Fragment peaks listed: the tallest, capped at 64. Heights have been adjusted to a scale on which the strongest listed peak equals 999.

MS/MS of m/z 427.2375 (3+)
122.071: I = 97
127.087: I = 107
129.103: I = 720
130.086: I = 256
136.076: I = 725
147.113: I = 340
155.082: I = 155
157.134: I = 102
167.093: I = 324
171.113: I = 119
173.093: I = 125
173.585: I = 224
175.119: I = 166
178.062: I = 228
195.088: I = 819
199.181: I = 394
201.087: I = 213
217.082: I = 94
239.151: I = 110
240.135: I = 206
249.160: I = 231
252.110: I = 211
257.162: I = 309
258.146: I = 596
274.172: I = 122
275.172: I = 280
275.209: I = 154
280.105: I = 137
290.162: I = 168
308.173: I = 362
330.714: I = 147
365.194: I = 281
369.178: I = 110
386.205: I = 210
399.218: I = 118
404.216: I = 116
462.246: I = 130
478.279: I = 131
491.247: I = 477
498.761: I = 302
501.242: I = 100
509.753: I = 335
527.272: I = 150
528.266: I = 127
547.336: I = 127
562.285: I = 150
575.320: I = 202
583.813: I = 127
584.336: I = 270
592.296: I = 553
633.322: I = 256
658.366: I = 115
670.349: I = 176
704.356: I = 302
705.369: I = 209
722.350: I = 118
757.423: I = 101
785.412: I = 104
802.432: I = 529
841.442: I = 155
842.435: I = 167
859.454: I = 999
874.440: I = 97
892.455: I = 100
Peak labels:
  147.113 y1+ +K
  275.172 y2+ +Q
  404.216 y3+ +E
  491.247 y4+ +S
  592.296 y5+ +T
  802.432 y7+ +PL
  859.454 y8+ +G
  498.761 y9++ +H
  527.272 y10++ +G
  583.813 y11++ +L
  478.279 b5+
  129.103 y1-H2O+
  130.086 y1-NH3+
  257.162 y2-H2O+
  258.146 y2-NH3+
  386.205 y3-H2O+
  785.412 y7-NH3+
  841.442 y8-H2O+
  842.435 y8-NH3+
  199.181 a2+
  127.087 int(GP-CO)
  155.082 int(GP)
  167.093 int(GH-CO)
  171.113 int(LG)
  195.088 int(GH)
  217.082 int(SE)
  252.110 int(GHG)
  308.173 int(LGH)
  365.194 int(LGHG)
  528.266 int(PLTSE)
Proposed peptide: ILGHGPLTSEQK
Estimated confidence: 99%
PTMs: none
Calculated mass: 1278.6932 Da
Bonds covered: 10 of 11
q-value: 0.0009
Taxon: Mus musculus
Measured neutral mass: 1278.691 Da

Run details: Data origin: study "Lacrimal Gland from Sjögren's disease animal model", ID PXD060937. Sample species: Mus musculus. Proteolysis: trypsin. The spectra come from Orbitrap Fusion ETD, and fragmentation was by HCD.